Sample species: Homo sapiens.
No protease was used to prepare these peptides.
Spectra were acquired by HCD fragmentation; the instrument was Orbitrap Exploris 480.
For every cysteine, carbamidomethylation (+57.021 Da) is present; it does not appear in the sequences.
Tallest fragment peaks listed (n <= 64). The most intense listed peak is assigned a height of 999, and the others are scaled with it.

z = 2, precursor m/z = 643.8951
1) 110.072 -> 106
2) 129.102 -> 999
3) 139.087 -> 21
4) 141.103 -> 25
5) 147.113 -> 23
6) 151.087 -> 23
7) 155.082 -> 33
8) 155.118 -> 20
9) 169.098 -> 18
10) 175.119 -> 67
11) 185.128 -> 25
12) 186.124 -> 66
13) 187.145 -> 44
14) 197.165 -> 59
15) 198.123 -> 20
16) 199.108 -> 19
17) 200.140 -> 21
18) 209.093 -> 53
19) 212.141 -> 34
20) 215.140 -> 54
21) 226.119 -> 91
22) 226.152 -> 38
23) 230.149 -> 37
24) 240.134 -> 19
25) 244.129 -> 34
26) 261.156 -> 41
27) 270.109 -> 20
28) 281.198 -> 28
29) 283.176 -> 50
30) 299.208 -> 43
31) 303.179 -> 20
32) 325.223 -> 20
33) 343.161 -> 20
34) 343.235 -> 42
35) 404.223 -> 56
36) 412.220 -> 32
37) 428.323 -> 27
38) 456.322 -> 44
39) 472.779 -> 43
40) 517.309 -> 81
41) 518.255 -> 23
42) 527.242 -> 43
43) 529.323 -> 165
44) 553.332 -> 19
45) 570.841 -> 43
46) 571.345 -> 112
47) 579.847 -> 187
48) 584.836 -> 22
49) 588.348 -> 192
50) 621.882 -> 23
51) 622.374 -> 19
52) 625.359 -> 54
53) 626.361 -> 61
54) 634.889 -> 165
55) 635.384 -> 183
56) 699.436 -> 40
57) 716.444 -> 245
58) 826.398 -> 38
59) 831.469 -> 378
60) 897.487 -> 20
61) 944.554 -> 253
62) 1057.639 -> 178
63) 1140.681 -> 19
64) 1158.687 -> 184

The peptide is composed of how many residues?
11 residues long.

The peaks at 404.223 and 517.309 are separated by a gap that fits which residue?
The residue mass of leucine or isoleucine (L/I) is 113.084, which matches the gap of 113.086.

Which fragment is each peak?
ion	m/z
y1	175.12
y2	303.18
y3	404.22
y4	517.31
y5	588.35
y6	716.44
y7	831.47
y8	944.55
y8²⁺	472.78
y9	1057.64
y9²⁺	529.32
y10	1158.69
y10²⁺	579.85
b2	230.15
b3	343.24
b4	456.32
b5	571.35
b6	699.44
y10-H2O	1140.68
y10-H2O²⁺	570.84
b2-H2O	212.14
b3-H2O	325.22
b5-H2O	553.33
a4	428.32
precursor-H2O²⁺	634.89
precursor-NH3²⁺	635.38
int. AL	185.13
int. TL-CO	187.15
int. KA	200.14
int. TL	215.14
int. DK	244.13

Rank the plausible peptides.
KTLLDKALTQR [0.99]

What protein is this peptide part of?
Anaphase-promoting complex subunit 7 (ANAPC7, Q9UJX3), residues 428 to 438.

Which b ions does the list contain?
b2, b3, b4, b5 and b6.

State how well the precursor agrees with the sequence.
Calculated m/z: 643.8932; error: +3.0 ppm.

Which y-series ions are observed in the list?
y1, y2, y3, y4, y5, y6, y7, y8, y9 and y10.